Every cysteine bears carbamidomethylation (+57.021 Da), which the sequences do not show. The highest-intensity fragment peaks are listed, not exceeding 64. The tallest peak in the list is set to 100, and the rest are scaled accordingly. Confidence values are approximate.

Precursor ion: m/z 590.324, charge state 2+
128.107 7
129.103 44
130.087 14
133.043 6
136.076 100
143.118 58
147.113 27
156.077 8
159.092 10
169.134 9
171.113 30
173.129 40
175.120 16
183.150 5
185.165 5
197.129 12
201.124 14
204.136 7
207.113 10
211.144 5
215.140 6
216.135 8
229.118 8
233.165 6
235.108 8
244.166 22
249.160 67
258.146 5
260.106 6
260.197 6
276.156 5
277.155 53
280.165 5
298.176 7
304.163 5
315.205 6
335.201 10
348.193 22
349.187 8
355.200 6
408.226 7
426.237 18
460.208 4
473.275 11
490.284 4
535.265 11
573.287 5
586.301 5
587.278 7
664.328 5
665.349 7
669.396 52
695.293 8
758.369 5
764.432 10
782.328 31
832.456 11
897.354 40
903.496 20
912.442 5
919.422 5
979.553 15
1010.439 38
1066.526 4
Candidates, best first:
1) LYAYPVTQPK 0.99
Chemical formula: C57H86N12O15; Observed mass: 1178.633 Da
Identified fragments: 129.10 = y1-H2O+; 130.09 = y1-NH3+; 136.08 = imm. Y; 147.11 = y1+; 169.13 = internal-PV-CO; 173.13 = internal-VT-CO; 197.13 = internal-PV; 201.12 = internal-VT; 207.11 = internal-YA-CO; 235.11 = internal-YA; 244.17 = y2+; 249.16 = a2+; 277.16 = b2+; 280.17 = internal-PVT-H2O; 298.18 = internal-PVT; 335.20 = y6++; 348.19 = b3+; 355.20 = y3-NH3+; 426.24 = internal-PVTQ; 473.28 = y4+; 669.40 = y6+; 832.46 = y7+; 903.50 = y8+

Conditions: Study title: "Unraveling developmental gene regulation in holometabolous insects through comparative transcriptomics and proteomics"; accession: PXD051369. The sample was taken from Bombyx mori. Experimental condition: material: whole animal; time: pupa, day 3 post-pupation; stage: pupa. The peptides come from proteins digested with trypsin. How were the spectra acquired? On Orbitrap Exploris 480, using HCD.